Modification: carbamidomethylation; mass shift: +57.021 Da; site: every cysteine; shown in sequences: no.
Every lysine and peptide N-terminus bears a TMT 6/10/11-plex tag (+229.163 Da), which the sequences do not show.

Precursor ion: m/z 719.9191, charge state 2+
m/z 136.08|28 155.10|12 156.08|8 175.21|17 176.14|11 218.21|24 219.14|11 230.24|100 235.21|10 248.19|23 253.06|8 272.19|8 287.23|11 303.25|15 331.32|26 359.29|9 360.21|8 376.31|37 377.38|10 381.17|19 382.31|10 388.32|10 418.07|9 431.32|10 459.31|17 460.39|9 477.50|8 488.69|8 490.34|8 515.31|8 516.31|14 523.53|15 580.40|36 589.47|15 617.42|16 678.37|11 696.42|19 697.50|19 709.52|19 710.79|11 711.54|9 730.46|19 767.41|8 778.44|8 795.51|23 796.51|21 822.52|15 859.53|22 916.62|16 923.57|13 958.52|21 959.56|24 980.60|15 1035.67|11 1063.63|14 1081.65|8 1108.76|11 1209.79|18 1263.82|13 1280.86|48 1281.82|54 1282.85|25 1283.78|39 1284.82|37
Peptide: TQGTLEGFK (confidence 99%)
Modifications: only the fixed ones
Calculated monoisotopic mass: 1437.8233 Da
Share of listed intensity explained: 29%
Protein's organism: Homo sapiens
Neutral mass: 1437.824 Da
Stretches of unproven order: none
Assigned peaks: 376.31 y1 | 580.40 y3 | 709.52 y4 | 822.52 y5 | 923.57 y6 | 980.60 y7 | 1108.76 y8 | 331.32 b1 | 459.31 b2 | 516.31 b3 | 617.42 b4 | 730.46 b5 | 859.53 b6 | 916.62 b7 | 1063.63 b8 | 359.29 y1-NH3 | 303.25 a1 | 431.32 a2 | 377.38 y1 isotope

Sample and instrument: This one is from Homo sapiens. Digest: trypsin. Instrument: Orbitrap Fusion, HCD. MS2 resolution: low (0.5 m/z tolerance).